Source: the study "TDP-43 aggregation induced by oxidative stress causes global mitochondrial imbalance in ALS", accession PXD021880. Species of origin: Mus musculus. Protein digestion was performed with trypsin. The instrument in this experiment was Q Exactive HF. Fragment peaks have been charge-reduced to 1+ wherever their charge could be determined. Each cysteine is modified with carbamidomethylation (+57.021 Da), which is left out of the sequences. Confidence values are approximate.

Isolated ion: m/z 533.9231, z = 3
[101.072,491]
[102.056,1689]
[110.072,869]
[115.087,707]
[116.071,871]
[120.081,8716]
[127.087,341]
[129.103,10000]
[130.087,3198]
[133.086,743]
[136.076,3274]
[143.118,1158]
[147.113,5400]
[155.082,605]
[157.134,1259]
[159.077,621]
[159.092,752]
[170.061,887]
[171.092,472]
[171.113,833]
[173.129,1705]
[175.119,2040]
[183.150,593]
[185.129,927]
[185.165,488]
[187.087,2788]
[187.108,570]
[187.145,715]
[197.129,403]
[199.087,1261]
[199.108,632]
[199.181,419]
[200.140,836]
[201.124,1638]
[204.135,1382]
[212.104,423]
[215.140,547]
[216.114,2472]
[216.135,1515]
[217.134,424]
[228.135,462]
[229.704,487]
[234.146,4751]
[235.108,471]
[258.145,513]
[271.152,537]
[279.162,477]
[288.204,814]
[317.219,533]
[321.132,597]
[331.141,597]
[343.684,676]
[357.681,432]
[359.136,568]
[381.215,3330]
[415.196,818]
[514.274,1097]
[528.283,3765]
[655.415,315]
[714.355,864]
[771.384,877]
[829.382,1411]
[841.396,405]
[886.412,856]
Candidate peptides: no reliable match
Observed mass: 1598.747 Da